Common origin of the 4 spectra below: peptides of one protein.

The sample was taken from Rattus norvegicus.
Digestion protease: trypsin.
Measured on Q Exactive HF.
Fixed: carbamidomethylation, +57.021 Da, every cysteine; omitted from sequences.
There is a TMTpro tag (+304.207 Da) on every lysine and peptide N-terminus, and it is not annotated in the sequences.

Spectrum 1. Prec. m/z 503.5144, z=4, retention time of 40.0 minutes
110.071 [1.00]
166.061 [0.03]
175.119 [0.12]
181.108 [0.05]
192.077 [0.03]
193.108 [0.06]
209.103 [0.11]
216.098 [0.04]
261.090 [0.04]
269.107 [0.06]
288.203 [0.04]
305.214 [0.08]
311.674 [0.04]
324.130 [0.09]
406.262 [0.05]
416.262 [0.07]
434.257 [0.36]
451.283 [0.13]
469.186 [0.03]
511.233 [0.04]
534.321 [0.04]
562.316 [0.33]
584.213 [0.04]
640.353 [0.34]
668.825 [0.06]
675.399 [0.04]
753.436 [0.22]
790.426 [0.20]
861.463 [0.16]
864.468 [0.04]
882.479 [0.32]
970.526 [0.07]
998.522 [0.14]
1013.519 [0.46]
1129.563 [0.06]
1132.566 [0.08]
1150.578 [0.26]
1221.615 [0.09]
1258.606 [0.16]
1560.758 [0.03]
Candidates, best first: {"EQLDAHMELHSQLR": 0.99}
Labelled peaks:
110.071 [1.00] [imm. H]
166.061 [0.03] [none]
175.119 [0.12] [y1]
181.108 [0.05] [int AH-CO]
192.077 [0.03] [none]
193.108 [0.06] [none]
209.103 [0.11] [int AH]
216.098 [0.04] [int SQ]
261.090 [0.04] [int ME]
269.107 [0.06] [int HM]
288.203 [0.04] [y2]
305.214 [0.08] [intact tag]
311.674 [0.04] [y5-H2O²⁺]
324.130 [0.09] [int DAH]
406.262 [0.05] [a1]
416.262 [0.07] [y3]
434.257 [0.36] [b1]
451.283 [0.13] [none]
469.186 [0.03] [int AHME]
511.233 [0.04] [int HMEL]
534.321 [0.04] [a2]
562.316 [0.33] [b2]
584.213 [0.04] [none]
640.353 [0.34] [y5]
668.825 [0.06] [y11²⁺]
675.399 [0.04] [b3]
753.436 [0.22] [y6]
790.426 [0.20] [b4]
861.463 [0.16] [b5]
864.468 [0.04] [y7-H2O]
882.479 [0.32] [y7]
970.526 [0.07] [a6]
998.522 [0.14] [b6]
1013.519 [0.46] [y8]
1129.563 [0.06] [b7]
1132.566 [0.08] [y9-H2O]
1150.578 [0.26] [y9]
1221.615 [0.09] [y10]
1258.606 [0.16] [b8]
1560.758 [0.03] [y13-NH3]

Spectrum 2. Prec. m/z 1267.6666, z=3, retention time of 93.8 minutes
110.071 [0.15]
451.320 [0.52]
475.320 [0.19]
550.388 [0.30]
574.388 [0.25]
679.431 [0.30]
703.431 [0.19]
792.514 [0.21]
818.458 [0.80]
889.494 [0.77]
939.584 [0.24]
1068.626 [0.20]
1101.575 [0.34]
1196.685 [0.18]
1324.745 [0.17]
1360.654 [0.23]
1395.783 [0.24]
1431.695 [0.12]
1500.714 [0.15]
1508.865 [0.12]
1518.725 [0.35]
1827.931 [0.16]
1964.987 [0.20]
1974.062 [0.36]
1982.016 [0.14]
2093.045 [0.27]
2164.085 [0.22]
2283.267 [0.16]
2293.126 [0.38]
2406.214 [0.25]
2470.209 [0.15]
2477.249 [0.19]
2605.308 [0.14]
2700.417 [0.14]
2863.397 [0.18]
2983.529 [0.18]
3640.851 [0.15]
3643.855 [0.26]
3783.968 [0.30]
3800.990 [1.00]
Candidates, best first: {"GLVEDAPDGSDASPLVHQAELAQQEFLEVK": 0.99}
Labelled peaks:
110.071 [0.15] [imm. H]
451.320 [0.52] [y1]
475.320 [0.19] [b2]
550.388 [0.30] [y2]
574.388 [0.25] [b3]
679.431 [0.30] [y3]
703.431 [0.19] [b4]
792.514 [0.21] [y4]
818.458 [0.80] [b5]
889.494 [0.77] [b6]
939.584 [0.24] [y5]
1068.626 [0.20] [y6]
1101.575 [0.34] [b8]
1196.685 [0.18] [y7]
1324.745 [0.17] [y8]
1360.654 [0.23] [b11]
1395.783 [0.24] [y9]
1431.695 [0.12] [b12]
1500.714 [0.15] [b13-H2O]
1508.865 [0.12] [y10]
1518.725 [0.35] [b13]
1827.931 [0.16] [b16]
1964.987 [0.20] [b17]
1974.062 [0.36] [y14]
1982.016 [0.14] [none]
2093.045 [0.27] [b18]
2164.085 [0.22] [b19]
2283.267 [0.16] [y17]
2293.126 [0.38] [b20]
2406.214 [0.25] [b21]
2470.209 [0.15] [none]
2477.249 [0.19] [b22]
2605.308 [0.14] [b23]
2700.417 [0.14] [y22]
2863.397 [0.18] [none]
2983.529 [0.18] [y25]
3640.851 [0.15] [none]
3643.855 [0.26] [none]
3783.968 [0.30] [none]
3800.990 [1.00] [prec]

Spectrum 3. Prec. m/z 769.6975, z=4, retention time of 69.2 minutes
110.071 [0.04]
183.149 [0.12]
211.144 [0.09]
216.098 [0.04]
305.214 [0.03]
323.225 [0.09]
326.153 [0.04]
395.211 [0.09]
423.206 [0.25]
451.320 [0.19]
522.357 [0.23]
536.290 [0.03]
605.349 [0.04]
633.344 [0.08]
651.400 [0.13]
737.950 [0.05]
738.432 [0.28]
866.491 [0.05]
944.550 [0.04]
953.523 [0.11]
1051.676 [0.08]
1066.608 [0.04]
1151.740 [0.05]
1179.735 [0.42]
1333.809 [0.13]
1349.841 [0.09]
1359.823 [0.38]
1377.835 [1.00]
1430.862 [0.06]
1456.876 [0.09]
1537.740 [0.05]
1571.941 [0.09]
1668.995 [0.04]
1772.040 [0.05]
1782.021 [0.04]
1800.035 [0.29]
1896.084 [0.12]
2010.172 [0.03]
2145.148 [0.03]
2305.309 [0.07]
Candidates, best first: {"KSLNQPTPPPMPILSQSEAK": 0.99}
Labelled peaks:
110.071 [0.04] [none]
183.149 [0.12] [int PI-CO]
211.144 [0.09] [int PI]
216.098 [0.04] [int SQ]
305.214 [0.03] [intact tag]
323.225 [0.09] [none]
326.153 [0.04] [int PPM]
395.211 [0.09] [none]
423.206 [0.25] [int PPPM]
451.320 [0.19] [y1]
522.357 [0.23] [y2]
536.290 [0.03] [int PPMPI]
605.349 [0.04] [none]
633.344 [0.08] [int PPPMPI]
651.400 [0.13] [y3]
737.950 [0.05] [b8²⁺]
738.432 [0.28] [y4]
866.491 [0.05] [y5]
944.550 [0.04] [none]
953.523 [0.11] [y6]
1051.676 [0.08] [b4]
1066.608 [0.04] [y7]
1151.740 [0.05] [a5]
1179.735 [0.42] [b5]
1333.809 [0.13] [none]
1349.841 [0.09] [a7]
1359.823 [0.38] [b7-H2O]
1377.835 [1.00] [b7]
1430.862 [0.06] [none]
1456.876 [0.09] [b8-H2O]
1537.740 [0.05] [none]
1571.941 [0.09] [b9]
1668.995 [0.04] [b10]
1772.040 [0.05] [a11]
1782.021 [0.04] [b11-H2O]
1800.035 [0.29] [b11]
1896.084 [0.12] [none]
2010.172 [0.03] [b13]
2145.148 [0.03] [none]
2305.309 [0.07] [none]

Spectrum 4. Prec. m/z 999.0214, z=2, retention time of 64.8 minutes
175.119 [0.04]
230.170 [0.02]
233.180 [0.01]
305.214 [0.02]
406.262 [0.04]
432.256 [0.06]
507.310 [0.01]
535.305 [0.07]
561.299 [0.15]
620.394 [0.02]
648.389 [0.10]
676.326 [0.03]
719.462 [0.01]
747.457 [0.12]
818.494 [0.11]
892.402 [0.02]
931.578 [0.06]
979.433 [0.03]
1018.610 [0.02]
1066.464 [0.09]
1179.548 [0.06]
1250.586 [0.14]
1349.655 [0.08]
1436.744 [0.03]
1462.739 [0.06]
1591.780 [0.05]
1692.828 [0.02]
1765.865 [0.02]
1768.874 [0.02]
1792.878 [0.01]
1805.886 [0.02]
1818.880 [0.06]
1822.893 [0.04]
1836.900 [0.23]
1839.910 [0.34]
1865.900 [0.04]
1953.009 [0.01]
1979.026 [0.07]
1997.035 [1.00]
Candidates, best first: {"TELVAISSSEDEGSLR": 0.99}
Labelled peaks:
175.119 [0.04] [y1]
230.170 [0.02] [none]
233.180 [0.01] [none]
305.214 [0.02] [intact tag]
406.262 [0.04] [b1]
432.256 [0.06] [y4]
507.310 [0.01] [a2]
535.305 [0.07] [b2]
561.299 [0.15] [y5]
620.394 [0.02] [a3]
648.389 [0.10] [b3]
676.326 [0.03] [y6]
719.462 [0.01] [a4]
747.457 [0.12] [b4]
818.494 [0.11] [b5]
892.402 [0.02] [y8]
931.578 [0.06] [b6]
979.433 [0.03] [y9]
1018.610 [0.02] [b7]
1066.464 [0.09] [y10]
1179.548 [0.06] [y11]
1250.586 [0.14] [y12]
1349.655 [0.08] [y13]
1436.744 [0.03] [b11]
1462.739 [0.06] [y14]
1591.780 [0.05] [y15]
1692.828 [0.02] [none]
1765.865 [0.02] [none]
1768.874 [0.02] [none]
1792.878 [0.01] [none]
1805.886 [0.02] [none]
1818.880 [0.06] [none]
1822.893 [0.04] [none]
1836.900 [0.23] [none]
1839.910 [0.34] [none]
1865.900 [0.04] [none]
1953.009 [0.01] [none]
1979.026 [0.07] [none]
1997.035 [1.00] [prec]

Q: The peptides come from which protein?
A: Microtubule-actin cross-linking factor 1 (Macf1, D3ZHV2).